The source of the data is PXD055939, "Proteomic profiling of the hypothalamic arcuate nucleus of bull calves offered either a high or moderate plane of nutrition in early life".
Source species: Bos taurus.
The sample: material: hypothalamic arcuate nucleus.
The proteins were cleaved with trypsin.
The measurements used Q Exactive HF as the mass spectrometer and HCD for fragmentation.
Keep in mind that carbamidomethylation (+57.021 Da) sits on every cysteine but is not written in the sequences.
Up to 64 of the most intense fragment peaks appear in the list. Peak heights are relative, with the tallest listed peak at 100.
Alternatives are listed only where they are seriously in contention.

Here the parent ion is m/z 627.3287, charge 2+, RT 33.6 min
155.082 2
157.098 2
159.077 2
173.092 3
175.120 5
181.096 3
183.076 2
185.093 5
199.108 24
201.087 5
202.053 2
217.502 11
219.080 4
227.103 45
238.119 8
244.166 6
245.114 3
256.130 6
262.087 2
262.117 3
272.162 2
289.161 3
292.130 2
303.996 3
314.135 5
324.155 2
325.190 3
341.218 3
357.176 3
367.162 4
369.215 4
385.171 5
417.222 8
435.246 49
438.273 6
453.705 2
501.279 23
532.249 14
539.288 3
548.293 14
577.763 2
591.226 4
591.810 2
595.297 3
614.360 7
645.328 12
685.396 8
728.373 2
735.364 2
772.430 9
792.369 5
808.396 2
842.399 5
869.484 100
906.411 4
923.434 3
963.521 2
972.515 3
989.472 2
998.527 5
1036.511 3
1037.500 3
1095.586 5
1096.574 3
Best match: ASPEPSALPTQR
P(correct): 99%
PTMs: none | Chemical formula: C53H88N16O19 | Calculated mass: 1252.6412 Da | Error: +1.3 ppm | Explained intensity: 71% | Bond coverage: 9 of 11 | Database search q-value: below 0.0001 | Protein: Phosphatidylinositol transfer protein membrane associated 1 (PITPNM1, A0AAA9TJJ3) | Species: Bos taurus | Measured neutral mass: 1252.643 Da | Residues whose order the peaks leave open: P9-Q11
Fragment ions: y1 = 175.12 | y4 = 501.28 | y5 = 614.36 | y6 = 685.40 | y7 = 772.43 | y8 = 869.48 | y8(2+) = 435.25 | y9 = 998.53 | y10 = 1095.59 | y10(2+) = 548.29 | y11(2+) = 591.81 | b2 = 159.08 | b3 = 256.13 | b4 = 385.17 | y10-H2O(2+) = 539.29 | b3-H2O = 238.12 | b4-H2O = 367.16 | b8-H2O = 735.36 | a4 = 357.18 | int. SP-CO = 157.10 | int. PT-H2O = 181.10 | int. SP = 185.09 | int. PT = 199.11 | int. PE = 227.10 | int. SAL = 272.16 | int. SPE = 314.14 | int. PEP = 324.16 | int. PSAL = 369.22
Likely also present: EAFNM[+15.9949]IDQNR (2+, m/z 627.28): b2 = 201.09 | y2 = 289.16 | y3 = 417.22 | y4 = 532.25 | y5 = 645.33 | y6 = 792.37 | y7 = 906.41